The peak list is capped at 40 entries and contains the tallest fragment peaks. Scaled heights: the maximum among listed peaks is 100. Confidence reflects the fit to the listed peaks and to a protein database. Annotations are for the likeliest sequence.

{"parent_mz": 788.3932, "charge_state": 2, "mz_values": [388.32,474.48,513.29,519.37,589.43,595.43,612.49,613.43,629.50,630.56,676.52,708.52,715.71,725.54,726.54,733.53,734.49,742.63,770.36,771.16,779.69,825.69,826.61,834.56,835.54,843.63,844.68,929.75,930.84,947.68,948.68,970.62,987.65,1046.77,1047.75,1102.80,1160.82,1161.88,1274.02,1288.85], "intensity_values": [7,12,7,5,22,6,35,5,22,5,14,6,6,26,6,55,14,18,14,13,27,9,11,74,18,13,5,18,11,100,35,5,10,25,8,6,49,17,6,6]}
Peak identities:
| m/z | ion |
|---|---|
| 388.32 | a4 |
| 474.48 | y4 |
| 513.29 | b5-NH3 |
| 589.43 | y5 |
| 612.49 | b6-NH3 |
| 613.43 | b6-NH3 M+1 |
| 629.50 | b6 |
| 630.56 | b6 M+1 |
| 676.52 | y6 |
| 725.54 | b7-NH3 |
| 726.54 | b7-NH3 M+1 |
| 733.53 | y7 |
| 734.49 | y7 M+1 |
| 742.63 | b7 |
| 779.69 | prec-H2O^2+ |
| 825.69 | b8-H2O |
| 826.61 | b8-NH3 |
| 834.56 | y8 |
| 835.54 | y8 M+1 |
| 843.63 | b8 |
| 844.68 | b8 M+1 |
| 947.68 | y9 |
| 948.68 | y9 M+1 |
| 970.62 | b10-NH3 |
| 987.65 | b10 |
| 1046.77 | y10 |
| 1047.75 | y10 M+1 |
| 1102.80 | b11 |
| 1160.82 | y11 |
| 1161.88 | y11 M+1 |
| 1274.02 | y12 |
| 1288.85 | b13 |
What it could be:
1. MGNINVLTGSN(+0.98)GEIR, high, 98%
Modified residues: deamidation on N11; Molecular formula: C64H110N20O24S; Intensity explained: 89%; Backbone bonds with an ion: 10 of 14; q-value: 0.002; Order taken from the database: M1-N3, G12-E13, I14-R15

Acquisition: Material from Selaginella moellendorffii was analysed. Experimental condition: run type: fraction series; material: green tissue; extract: native protein extract, size exclusion chromatography; fraction: SEC fraction 33. Digested with trypsin. Measured on Orbitrap Fusion Lumos. Fragments were measured at unit resolution, so match them within 0.5 m/z.